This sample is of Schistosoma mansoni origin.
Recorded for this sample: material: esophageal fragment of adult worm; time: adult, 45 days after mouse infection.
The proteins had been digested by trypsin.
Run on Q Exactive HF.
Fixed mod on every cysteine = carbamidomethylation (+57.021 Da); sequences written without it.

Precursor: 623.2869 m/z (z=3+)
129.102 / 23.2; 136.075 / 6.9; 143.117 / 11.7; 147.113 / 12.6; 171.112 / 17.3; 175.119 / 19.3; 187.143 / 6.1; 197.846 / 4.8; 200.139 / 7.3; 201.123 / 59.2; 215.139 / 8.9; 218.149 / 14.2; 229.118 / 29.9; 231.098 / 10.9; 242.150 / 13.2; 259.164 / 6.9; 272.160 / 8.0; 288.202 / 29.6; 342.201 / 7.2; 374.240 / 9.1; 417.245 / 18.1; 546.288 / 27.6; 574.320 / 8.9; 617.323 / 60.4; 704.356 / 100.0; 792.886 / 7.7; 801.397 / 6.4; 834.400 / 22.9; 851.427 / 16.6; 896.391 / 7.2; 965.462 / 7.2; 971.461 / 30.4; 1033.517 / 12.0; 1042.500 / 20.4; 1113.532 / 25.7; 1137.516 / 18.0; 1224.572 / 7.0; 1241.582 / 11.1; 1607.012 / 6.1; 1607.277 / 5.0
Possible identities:
- DLLQNM[+15.9949]GDNFSAEEIR (confidence 99%)
Molecular formula: C77H122N22O30S | Bond coverage: 11 of 15 | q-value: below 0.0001 | Organism: Schistosoma mansoni | Residues the ladder does not order: D1-L2, Q4-M6, G7-D8
Peak assignments: 175.119 = y1, 201.123 = a2, 229.118 = b2, 242.150 = LQ internal, 288.202 = y2, 342.201 = b3, 417.245 = y3, 546.288 = y4, 617.323 = y5, 704.356 = y6, 834.400 = y7-17, 851.427 = y7, 965.462 = y8, 1137.516 = y10
Probable second peptide in the scan: LGLTELQAAHEMAEGVAK, charge 3, m/z 623.32; its peaks: 147.113 = y1, 171.112 = b2, 218.149 = y2, 374.240 = y4, 574.320 = y6, 971.461 = y9, 1042.500 = y10, 1113.532 = y11